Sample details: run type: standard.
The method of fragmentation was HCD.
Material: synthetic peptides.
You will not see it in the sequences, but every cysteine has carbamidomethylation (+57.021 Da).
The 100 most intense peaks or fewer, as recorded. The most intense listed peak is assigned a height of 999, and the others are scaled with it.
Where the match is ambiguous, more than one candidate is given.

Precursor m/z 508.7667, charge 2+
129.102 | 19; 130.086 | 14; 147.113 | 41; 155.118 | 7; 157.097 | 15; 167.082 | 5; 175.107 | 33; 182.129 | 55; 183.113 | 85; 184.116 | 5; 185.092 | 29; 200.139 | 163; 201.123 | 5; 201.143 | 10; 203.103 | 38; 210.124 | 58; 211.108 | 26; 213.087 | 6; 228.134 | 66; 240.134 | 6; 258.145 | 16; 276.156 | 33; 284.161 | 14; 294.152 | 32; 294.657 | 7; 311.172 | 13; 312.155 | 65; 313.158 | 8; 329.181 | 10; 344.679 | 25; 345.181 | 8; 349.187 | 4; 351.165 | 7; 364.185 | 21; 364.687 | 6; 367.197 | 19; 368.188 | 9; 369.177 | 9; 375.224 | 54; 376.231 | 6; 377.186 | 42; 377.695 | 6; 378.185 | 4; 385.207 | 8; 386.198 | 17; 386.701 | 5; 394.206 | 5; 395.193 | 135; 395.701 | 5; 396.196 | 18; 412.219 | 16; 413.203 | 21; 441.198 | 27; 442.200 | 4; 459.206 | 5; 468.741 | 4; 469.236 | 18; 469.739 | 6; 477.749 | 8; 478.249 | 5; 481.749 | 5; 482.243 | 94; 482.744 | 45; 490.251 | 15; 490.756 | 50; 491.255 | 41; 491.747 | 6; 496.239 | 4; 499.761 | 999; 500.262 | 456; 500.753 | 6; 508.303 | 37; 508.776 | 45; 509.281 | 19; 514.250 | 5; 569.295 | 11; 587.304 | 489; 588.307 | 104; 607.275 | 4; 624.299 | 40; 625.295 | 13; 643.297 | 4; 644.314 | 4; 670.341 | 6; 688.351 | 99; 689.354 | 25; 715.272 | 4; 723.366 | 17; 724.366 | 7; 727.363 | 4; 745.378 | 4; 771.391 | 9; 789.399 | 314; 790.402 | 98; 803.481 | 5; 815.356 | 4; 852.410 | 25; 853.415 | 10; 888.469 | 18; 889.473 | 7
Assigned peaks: 129.102 y1-H2O, 130.086 y1-NH3, 147.113 y1, 175.107 internal TT-CO, 183.113 internal VT-H2O, 184.116 internal VT-H2O iso1, 185.092 internal PD-CO, 200.139 a2, 201.123 internal VT, 201.143 a2 iso1, 203.103 internal TT, 210.124 b2-H2O, 211.108 b2-NH3, 213.087 internal PD, 228.134 b2, 258.145 y2-H2O, 276.156 y2, 294.152 y5^2+, 294.657 y5^2+ iso1, 311.172 b3-H2O, 312.155 b3-NH3, 313.158 b3-NH3 iso1, 329.181 b3, 344.679 y6^2+, 345.181 y6^2+ iso1, 375.224 y3, 386.198 y7-H2O^2+, 386.701 y7-H2O^2+ iso1, 412.219 b4-H2O, 413.203 b4-NH3, 441.198 internal PDVE, 442.200 internal PDVE iso1, 490.251 y4, 499.761 prec-H2O^2+, 500.262 prec-H2O^2+ iso1, 569.295 y5-H2O, 587.304 y5, 588.307 y5 iso1, 624.299 b6-H2O, 670.341 y6-H2O, 688.351 y6, 689.354 y6 iso1, 723.366 b7-H2O, 724.366 b7-H2O iso1, 771.391 y7-H2O, 789.399 y7, 790.402 y7 iso1, 852.410 b8-H2O, 853.415 b8-H2O iso1, 888.469 y8, 889.473 y8 iso1
Best hit: QVTTPDVEK (99%)
Chemical formula: C43H73N11O17; Calculated mass: 1015.5186 Da; Precursor mass error: +0.3 ppm; Explained intensity: 81%; Measured neutral mass: 1015.519 Da